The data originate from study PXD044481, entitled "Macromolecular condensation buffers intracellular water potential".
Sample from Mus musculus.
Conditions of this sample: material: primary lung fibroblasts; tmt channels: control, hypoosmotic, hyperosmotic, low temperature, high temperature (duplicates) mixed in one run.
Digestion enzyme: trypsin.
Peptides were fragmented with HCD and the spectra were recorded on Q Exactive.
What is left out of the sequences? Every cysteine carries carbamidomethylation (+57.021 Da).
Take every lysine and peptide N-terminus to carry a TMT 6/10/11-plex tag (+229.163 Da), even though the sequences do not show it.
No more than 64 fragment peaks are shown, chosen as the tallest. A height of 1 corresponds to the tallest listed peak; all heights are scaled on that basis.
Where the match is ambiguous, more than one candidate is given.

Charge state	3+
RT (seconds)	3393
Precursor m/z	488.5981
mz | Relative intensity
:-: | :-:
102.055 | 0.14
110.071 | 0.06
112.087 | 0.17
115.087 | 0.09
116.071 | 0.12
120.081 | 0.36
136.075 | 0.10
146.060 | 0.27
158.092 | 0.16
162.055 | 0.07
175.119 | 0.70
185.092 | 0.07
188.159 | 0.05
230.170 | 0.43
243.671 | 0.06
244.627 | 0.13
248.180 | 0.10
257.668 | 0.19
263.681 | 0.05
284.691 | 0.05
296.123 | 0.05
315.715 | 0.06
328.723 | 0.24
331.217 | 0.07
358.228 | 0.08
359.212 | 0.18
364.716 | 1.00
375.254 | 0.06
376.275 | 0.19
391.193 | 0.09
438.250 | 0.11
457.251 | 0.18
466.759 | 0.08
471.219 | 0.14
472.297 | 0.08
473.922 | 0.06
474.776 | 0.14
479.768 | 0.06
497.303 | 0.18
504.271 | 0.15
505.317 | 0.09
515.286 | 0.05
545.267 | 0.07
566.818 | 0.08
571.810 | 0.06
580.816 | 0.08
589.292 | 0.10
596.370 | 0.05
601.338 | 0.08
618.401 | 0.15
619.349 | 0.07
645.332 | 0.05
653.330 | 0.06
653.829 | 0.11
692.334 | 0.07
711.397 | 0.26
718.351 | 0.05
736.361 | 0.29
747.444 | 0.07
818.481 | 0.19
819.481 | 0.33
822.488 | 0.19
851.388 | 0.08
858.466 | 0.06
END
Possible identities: {"QRVDFTPSER": "99%"}
Elemental formula: C60[13C]4H103N18[15N]O20
Theoretical neutral mass: 1462.7731 Da
Precursor error: -0.5 ppm
Intensity explained: 56%
Protein match: Vacuolar protein sorting-associated protein 18 homolog (Vps18, Q8R307)
Observed mass: 1462.772 Da
Ion assignments:
| m/z | ion |
|---|---|
| 364.716 | b4^2 |
| 175.119 | y1 |
| 230.170 | tag ion |
| 120.081 | imm(F) |
| 736.361 | y6 |
| 711.397 | b4-17 |
| 257.668 | b2^2 |
| 497.303 | b2-17 |
| 112.087 | imm(R-17) |
| 158.092 | y1-17 |
| 102.055 | imm(E) |
| 471.219 | y4-17 |
| 244.627 | y4^2 |
| 438.250 | b5^2 |
| 589.292 | y5 |
| 391.193 | y3 |
| 580.816 | b8^2 |
| 358.228 | b1 |
| 851.388 | y7 |
| 185.092 | int. PS |
| 545.267 | y9-17^2 |
| 571.810 | b8-18^2 |
| 479.768 | b6-18^2 |
| 858.466 | b5-17 |
| 645.332 | b9^2 |
| 718.351 | y6-18 |
| 596.370 | b3-17 |